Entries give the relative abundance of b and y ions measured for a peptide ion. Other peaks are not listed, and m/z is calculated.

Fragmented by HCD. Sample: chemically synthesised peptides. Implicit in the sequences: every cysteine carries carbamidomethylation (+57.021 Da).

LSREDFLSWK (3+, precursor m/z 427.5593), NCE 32
147.113	57	y1
201.123	3	b2
210.616	1	y3²⁺
267.158	2	y4²⁺
301.151	8	b5²⁺
333.192	42	y2
357.224	4	b3
374.685	1	b6²⁺
420.224	77	y3
486.267	3	b4
533.308	28	y4
540.777	6	y8²⁺
584.293	100	y9²⁺
601.294	92	b5
680.377	7	y5
748.362	64	b6
795.404	2	y6
861.446	2	b7
924.446	2	y7
948.479	1	b8

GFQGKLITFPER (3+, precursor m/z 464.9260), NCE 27
175.119	17	y1
201.111	19	y3²⁺
205.097	17	b2
274.645	6	y4²⁺
304.162	5	y2
316.182	1	b6²⁺
325.169	1	y5²⁺
333.156	5	b3
372.724	1	b7²⁺
390.177	3	b4
401.214	100	y3
423.248	2	b8²⁺
502.300	4	y8²⁺
518.272	5	b5
530.811	16	y9²⁺
545.308	1	b10²⁺
548.283	39	y4
594.840	21	y10²⁺
631.356	25	b6
649.330	71	y5
744.440	10	b7
762.414	17	y6
845.488	10	b8
875.499	13	y7
992.556	1	b9
1003.594	1	y8

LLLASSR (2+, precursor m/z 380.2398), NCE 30
175.119	10	y1
227.175	24	b2
262.151	1	y2
349.183	11	y3
420.220	39	y4
533.304	100	y5
646.388	17	y6

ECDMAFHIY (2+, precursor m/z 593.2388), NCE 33
182.081	30	y1
290.081	21	b2
295.165	28	y2
391.189	1	y6²⁺
405.107	18	b3
432.224	100	y3
446.160	3	b7²⁺
528.718	4	y8²⁺
536.148	2	b4
579.293	41	y4
607.185	4	b5
650.330	62	y5
754.253	4	b6
781.370	22	y6
891.312	5	b7
896.397	37	y7
1056.428	4	y8

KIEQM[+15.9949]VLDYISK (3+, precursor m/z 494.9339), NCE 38
147.113	60	y1
234.145	100	y2
242.186	22	b2
250.147	13	b4²⁺
323.665	23	b5²⁺
347.229	29	y3
371.229	14	b3
499.287	73	b4
510.292	29	y4
625.319	53	y5
625.328	53	b10²⁺
646.323	29	b5
738.403	40	y6
745.391	15	b6
837.472	7	y7
973.502	4	b8

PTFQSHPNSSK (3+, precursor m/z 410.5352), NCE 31
147.113	32	y1
199.108	27	b2
234.145	10	y2
266.640	27	y5²⁺
321.177	8	y3
435.220	20	y4
516.249	47	y9²⁺
532.273	100	y5
566.773	44	y10²⁺
669.331	10	y6
756.363	39	y7
884.422	20	y8

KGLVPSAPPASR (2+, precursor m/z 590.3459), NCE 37
175.119	4	y1
186.124	3	b2
262.151	1	y2
299.208	9	b3
327.203	1	b7²⁺
333.188	1	y3
391.711	3	y8²⁺
398.276	20	b4
430.241	2	y4
441.246	1	y9²⁺
495.329	1	b5
527.294	12	y5
582.361	1	b6
598.331	3	y6
653.398	1	b7
685.363	6	y7
750.451	1	b8
782.416	100	y8
881.484	7	y9
994.568	2	y10
1051.589	6	y11